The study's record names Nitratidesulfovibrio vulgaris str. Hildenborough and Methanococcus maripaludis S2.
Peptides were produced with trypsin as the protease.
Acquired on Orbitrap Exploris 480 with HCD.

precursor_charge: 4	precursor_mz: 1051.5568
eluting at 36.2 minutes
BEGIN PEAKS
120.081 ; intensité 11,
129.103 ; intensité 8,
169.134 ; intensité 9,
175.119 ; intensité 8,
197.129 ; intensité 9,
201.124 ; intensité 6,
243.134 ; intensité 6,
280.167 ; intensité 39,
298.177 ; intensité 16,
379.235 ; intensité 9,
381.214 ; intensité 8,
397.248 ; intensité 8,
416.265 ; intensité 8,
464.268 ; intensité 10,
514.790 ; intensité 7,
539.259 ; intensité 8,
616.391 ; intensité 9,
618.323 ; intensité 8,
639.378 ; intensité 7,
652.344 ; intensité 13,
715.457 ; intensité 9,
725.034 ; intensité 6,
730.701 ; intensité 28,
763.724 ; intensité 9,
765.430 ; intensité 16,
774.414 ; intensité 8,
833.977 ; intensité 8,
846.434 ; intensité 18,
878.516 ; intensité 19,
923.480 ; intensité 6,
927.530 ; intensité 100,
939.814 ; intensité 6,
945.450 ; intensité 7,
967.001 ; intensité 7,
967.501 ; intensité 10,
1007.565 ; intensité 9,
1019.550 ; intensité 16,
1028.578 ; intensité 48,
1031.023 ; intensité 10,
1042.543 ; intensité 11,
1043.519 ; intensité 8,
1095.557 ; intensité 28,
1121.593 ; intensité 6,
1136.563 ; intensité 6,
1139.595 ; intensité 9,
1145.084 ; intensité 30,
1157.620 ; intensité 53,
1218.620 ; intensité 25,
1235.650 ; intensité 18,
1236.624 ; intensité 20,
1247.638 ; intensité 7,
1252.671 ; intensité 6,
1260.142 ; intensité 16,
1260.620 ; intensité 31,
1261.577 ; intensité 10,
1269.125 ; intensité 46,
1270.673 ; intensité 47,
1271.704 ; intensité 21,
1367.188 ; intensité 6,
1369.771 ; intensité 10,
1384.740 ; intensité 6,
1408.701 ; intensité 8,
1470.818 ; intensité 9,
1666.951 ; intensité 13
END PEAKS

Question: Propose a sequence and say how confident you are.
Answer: AGTTHALLIENNPKSPNSSQEVFTPVTVLETPDVTVAGIR (confidence 0.99)

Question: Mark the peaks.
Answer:
175.119  y1 +R
416.265  y4 +AGI
715.457  y7 +VTV
927.530  y9 +PD
464.268  y9++
1028.578  y10 +T
514.790  y10++
1157.620  y11 +E
1369.771  y13 +VL
1470.818  y14 +T
1666.951  y16 +PV
833.977  y16++
1019.550  y38++++
539.259  b6
652.344  b7 +L
765.430  b8 +L
878.516  b9 +I
1007.565  b10 +E
1121.593  b11 +N
1235.650  b12 +N
618.323  b12++
774.414  b15++ +PKS
923.480  b18++ +PNS
967.001  b19++ +S
1031.023  b20++ +Q
1095.557  b21++ +E
730.701  b21+++
1145.084  b22++ +V
763.724  b22+++
1218.620  b23++ +F
1269.125  b24++ +T
846.434  b24+++
1367.188  b26++ +PV
1139.595  y11-H2O
1136.563  b22-NH3++
1260.142  b24-H2O++
1260.620  b24-NH3++
1408.701  b27-H2O++
169.134  PV-CO internal
197.129  PV internal
201.124  VT internal
243.134  IE internal
280.167  TPV-H2O internal
298.177  TPV internal
397.248  PVTV internal
639.378  PVTVLE internal
120.081  immonium F
967.501  b19++ iso1